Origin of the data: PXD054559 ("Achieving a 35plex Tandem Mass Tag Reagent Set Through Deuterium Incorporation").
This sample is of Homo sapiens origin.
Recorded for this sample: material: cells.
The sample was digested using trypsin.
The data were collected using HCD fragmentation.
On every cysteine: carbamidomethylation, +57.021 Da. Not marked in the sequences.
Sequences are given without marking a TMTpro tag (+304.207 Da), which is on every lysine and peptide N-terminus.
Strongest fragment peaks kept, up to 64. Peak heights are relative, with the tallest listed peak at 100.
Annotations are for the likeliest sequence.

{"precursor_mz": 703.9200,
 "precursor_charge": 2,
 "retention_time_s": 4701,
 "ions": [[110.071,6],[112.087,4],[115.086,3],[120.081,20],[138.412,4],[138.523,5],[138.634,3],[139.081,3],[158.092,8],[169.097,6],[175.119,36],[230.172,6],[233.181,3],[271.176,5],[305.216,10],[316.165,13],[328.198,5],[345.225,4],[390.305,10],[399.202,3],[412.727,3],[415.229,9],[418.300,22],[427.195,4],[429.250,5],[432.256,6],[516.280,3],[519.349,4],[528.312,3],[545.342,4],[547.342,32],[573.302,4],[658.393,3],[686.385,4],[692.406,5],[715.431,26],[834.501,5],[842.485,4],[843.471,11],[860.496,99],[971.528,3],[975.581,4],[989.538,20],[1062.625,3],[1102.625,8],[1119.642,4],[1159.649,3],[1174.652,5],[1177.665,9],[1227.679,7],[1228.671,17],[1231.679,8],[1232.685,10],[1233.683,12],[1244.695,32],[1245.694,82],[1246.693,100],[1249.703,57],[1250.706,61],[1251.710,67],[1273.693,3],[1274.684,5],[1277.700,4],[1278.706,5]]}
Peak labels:
m/z 175.119: y1
m/z 345.225: y3
m/z 432.256: y4
m/z 545.342: y5
m/z 692.406: y6
m/z 860.496: y8
m/z 989.538: y9
m/z 418.300: b1
m/z 547.342: b2
m/z 715.431: b4
m/z 975.581: b6
m/z 1062.625: b7
m/z 1119.642: b8
m/z 158.092: y1-NH3
m/z 271.176: y2-NH3
m/z 328.198: y3-NH3
m/z 415.229: y4-NH3
m/z 528.312: y5-NH3
m/z 842.485: y8-H2O
m/z 843.471: y8-NH3
m/z 971.528: y9-H2O
m/z 390.305: a1
m/z 519.349: a2
m/z 316.165: internal PAF
m/z 429.250: internal PAFL
m/z 516.280: internal PAFLS
m/z 573.302: internal PAFLSG
m/z 112.087: immonium R-NH3
m/z 120.081: immonium F
m/z 305.216: whole tag
Best candidate: LEPAFLSGLR
Certainty: near certain, 99%
Chemical formula: C59[13C]7H108N14[15N]2O17
Monoisotopic mass: 1405.8254 Da
Share of listed intensity explained: 41%
Bond coverage: 8 of 9
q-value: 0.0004
Protein match: Transformation/transcription domain-associated protein (TRRAP, Q9Y4A5)
Residues: 2439-2448
Measured neutral mass: 1405.825 Da
Order taken from the database: P3-A4